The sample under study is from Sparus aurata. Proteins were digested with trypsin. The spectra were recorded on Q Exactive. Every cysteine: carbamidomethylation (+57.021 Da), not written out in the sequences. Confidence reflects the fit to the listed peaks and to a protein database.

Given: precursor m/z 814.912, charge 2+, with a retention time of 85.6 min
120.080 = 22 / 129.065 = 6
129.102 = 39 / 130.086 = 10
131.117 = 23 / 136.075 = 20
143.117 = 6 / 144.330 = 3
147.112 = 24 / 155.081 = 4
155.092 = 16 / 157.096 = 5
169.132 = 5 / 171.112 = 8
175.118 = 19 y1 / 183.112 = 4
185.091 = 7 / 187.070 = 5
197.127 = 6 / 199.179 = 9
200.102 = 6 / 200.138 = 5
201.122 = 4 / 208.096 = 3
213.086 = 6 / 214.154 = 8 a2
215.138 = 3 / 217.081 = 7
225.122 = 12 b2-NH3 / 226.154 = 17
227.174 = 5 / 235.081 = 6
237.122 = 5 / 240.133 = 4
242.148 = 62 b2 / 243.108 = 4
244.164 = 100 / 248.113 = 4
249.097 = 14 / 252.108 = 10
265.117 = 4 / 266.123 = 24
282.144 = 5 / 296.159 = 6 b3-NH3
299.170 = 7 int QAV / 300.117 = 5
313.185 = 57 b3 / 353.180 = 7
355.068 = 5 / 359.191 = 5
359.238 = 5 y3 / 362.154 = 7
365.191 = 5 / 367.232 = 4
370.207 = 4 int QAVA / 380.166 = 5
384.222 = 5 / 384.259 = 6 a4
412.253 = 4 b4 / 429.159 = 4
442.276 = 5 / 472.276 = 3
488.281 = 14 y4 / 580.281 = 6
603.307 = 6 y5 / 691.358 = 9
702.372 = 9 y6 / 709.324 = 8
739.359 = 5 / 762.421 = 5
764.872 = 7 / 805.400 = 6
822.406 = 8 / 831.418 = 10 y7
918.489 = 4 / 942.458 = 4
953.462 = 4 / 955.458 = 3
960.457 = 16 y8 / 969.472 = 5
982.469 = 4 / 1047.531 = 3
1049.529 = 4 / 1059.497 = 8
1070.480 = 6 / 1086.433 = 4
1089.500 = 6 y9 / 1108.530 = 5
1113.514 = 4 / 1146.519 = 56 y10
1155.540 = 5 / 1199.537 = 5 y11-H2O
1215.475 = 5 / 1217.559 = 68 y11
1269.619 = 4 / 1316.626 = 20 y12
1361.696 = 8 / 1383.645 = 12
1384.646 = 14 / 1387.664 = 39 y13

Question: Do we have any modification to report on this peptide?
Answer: No, none.

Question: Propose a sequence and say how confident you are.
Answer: LQAVAGEEEVDEALR
Match probability: 0.99
Lower-ranked matches: none

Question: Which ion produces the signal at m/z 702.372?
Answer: m/z 702.372: y6, the last 6 residues (VDEALR), charge 1+.

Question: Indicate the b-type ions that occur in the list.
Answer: b2, b3 and b4.